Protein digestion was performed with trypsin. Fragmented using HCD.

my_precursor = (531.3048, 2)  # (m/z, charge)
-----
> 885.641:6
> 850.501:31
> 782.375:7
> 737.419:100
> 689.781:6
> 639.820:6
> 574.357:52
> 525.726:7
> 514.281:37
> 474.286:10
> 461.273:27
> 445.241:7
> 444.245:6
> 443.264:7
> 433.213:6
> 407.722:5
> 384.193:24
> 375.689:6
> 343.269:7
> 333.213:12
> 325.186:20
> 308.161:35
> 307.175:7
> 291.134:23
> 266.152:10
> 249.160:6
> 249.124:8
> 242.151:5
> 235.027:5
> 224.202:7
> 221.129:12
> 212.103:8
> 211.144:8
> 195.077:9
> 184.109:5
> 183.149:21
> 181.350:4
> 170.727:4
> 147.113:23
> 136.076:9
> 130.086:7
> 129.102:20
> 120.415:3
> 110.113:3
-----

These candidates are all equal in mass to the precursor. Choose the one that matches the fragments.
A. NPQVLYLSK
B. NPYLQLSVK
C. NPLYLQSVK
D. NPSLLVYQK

C = NPLYLQSVK.

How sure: high
Assigned peaks: 737.419 is y6, 574.357 is y5, 308.161 is b3-NH3, 850.501 is y7, 461.273 is y4, 147.113 is y1, 183.149 is int(PL-CO), 129.102 is y1-H2O, 325.186 is b3, 333.213 is y3, 474.286 is y8 2+, 195.077 is b2-NH3, 136.076 is imm(Y), 211.144 is int(PL), 212.103 is b2, 130.086 is y1-NH3, 443.264 is y4-H2O, 307.175 is b3-H2O, 444.245 is y4-NH3, 242.151 is int(LQ), 184.109 is a2